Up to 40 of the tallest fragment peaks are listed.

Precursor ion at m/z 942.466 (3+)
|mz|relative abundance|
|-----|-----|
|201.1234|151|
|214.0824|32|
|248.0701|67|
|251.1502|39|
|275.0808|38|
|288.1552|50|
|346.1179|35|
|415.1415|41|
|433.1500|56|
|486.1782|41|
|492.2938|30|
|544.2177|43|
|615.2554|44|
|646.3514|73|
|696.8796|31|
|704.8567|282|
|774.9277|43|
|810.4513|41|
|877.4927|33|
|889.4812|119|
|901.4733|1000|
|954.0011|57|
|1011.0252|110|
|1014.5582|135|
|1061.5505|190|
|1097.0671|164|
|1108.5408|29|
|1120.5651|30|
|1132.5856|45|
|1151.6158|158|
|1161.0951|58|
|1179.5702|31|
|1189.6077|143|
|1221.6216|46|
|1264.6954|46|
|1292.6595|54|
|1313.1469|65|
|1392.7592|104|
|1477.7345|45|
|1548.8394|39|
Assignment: SISC[Carbamidomethyl]GGAATNEGTAGVGAIHIPGTPTTATR
Confidence in the match: 0.99
Lower-ranked matches: none close
Mods: carbamidomethylation on C4; Elemental formula: C116H193N37O43S; Share of listed intensity explained: 80%; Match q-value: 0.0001; Neutral mass: 2824.376 Da; Order not shown by the fragments: S1-I2, G12-T13, G15-V16, G17-A18, P22-T24, P25-R30
Interpreted peaks: 201.1234 [b2]; 248.0701 [int. SC[Carbamidomethyl]]; 251.1502 [int. IH]; 275.0808 [int. C[Carbamidomethyl]GG]; 288.1552 [b3]; 346.1179 [int. C[Carbamidomethyl]GGA]; 544.2177 [b6-H2O]; 615.2554 [b7-H2O]; 646.3514 [y6]; 696.8796 [y14^2]; 774.9277 [y16^2]; 810.4513 [y17^2]; 889.4812 [y19^2]; 901.4733 [y9]; 954.0011 [y20^2]; 1011.0252 [y21^2]; 1014.5582 [y10]; 1061.5505 [y22^2]; 1097.0671 [y23^2]; 1132.5856 [y24^2]; 1151.6158 [y11]; 1161.0951 [y25^2]; 1189.6077 [y26^2]; 1264.6954 [y12]; 1313.1469 [y28^2]; 1392.7592 [y14]; 1548.8394 [y16]

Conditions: Source organism: Myxococcus xanthus DK 1622. Conditions of this sample: strain: DK1622 derivative. enzyme=trypsin. Acquired on Q Exactive.